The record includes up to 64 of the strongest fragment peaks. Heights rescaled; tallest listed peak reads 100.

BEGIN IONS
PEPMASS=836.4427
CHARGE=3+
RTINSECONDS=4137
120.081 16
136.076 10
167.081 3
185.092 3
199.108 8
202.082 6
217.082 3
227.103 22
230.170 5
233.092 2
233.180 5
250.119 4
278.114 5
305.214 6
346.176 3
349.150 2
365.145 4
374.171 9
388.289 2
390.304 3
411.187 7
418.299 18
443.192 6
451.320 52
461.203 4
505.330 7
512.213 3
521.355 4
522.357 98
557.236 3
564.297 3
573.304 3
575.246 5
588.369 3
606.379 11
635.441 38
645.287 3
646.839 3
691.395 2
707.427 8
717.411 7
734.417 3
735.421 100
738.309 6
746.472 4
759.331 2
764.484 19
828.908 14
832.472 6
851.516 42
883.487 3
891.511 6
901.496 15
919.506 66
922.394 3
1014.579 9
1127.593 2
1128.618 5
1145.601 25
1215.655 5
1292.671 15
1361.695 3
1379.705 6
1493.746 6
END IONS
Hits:
1. (tmtpro)-LSTEPSPEFSNYSEIAK(tmtpro) (confidence 99%)
Mods: a TMTpro tag on the N-terminus and a TMTpro tag on K17
Elemental formula: C100[13C]14H177N21[15N]4O37
Mass error: -1.0 ppm
Bonds covered: 15 of 16
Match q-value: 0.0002
Protein match: Reticulon-4 (Rtn4, Q99P72)
Location: 685-701
Species: Mus musculus
Observed mass: 2506.306 Da
Residues the ladder does not order: P7-E8
Annotated peaks: imm F 120.081; imm Y 136.076; internal PS-H2O 167.081; internal PS 185.092; internal EP-CO 199.108; internal SN 202.082; internal SE 217.082; internal EP 227.103; internal NY-CO 250.119; internal NY 278.114; intact tag 305.214; internal FSN 349.150; internal SNY 365.145; internal PEF 374.171; a1 390.304; internal EPSP 411.187; b1 418.299; y1 451.320; internal SPEF 461.203; b2 505.330; internal FSNY 512.213; y2 522.357; internal PEFSN 575.246; b3-H2O 588.369; b3 606.379; y3 635.441; internal PSPEFS 645.287; a4 707.427; b4-H2O 717.411; b4 735.421; internal PEFSNY 738.309; y4-H2O 746.472; y4 764.484; b5 832.472; y5 851.516; a6 891.511; b6-H2O 901.496; b6 919.506; y6 1014.579; b8-H2O 1127.593; y7 1128.618; b8 1145.601; y8 1215.655; b9 1292.671; b10-H2O 1361.695; b10 1379.705; b11 1493.746

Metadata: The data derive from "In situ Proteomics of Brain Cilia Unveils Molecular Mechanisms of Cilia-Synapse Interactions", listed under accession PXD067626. The sample comes from Mus musculus. Streptavidin bead enrichment of biotinylated proteins, on-bead trypsin digestion, TMTpro labelling, pooling, high-pH reversed-phase fractionation (6 or 12 fractions); nanoLC on Accucore C18 with FAIMS on Orbitrap Exploris 480 or Ascend, HCD MS2. Sample conditions: extract: streptavidin-enriched biotinylated proteins; fraction: fraction 5. Digest: trypsin. Note that fragmentation was by HCD.